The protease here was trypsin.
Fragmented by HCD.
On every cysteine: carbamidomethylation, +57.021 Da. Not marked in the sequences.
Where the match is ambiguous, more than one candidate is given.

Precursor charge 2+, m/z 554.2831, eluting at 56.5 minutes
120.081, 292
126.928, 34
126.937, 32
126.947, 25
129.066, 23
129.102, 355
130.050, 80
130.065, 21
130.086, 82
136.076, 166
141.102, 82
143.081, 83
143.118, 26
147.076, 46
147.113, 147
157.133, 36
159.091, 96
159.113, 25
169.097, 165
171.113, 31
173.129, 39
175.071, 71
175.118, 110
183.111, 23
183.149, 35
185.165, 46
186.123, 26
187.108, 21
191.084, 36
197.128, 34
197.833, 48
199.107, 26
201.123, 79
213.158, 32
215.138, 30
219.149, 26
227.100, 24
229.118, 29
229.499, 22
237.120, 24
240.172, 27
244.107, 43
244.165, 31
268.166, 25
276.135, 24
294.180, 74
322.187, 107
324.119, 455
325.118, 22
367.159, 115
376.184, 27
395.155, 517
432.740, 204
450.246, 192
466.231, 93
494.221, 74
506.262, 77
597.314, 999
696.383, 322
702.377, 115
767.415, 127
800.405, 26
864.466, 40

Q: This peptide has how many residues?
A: A total of 9 residues.

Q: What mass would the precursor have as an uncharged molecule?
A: 1106.552 Da, the result of (m/z minus 1.00728) times 2.

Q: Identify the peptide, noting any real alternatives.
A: QDPAVFQFR (99%)

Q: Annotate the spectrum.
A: immonium F 120.081, internal PA-CO 141.102, internal AV-CO 143.118, internal PA 169.097, internal AV 171.113, y1 175.118, internal PAV 268.166, internal FQ 276.135, y2 322.187, b3-NH3 324.119, b4-NH3 395.155, y7++ 432.740, y3 450.246, b5-NH3 494.221, y4 597.314, y5 696.383, y6 767.415, y7 864.466

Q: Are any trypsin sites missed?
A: The peptide contains none.

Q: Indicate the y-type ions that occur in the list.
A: y1, y2, y3, y4, y5, y6 and y7.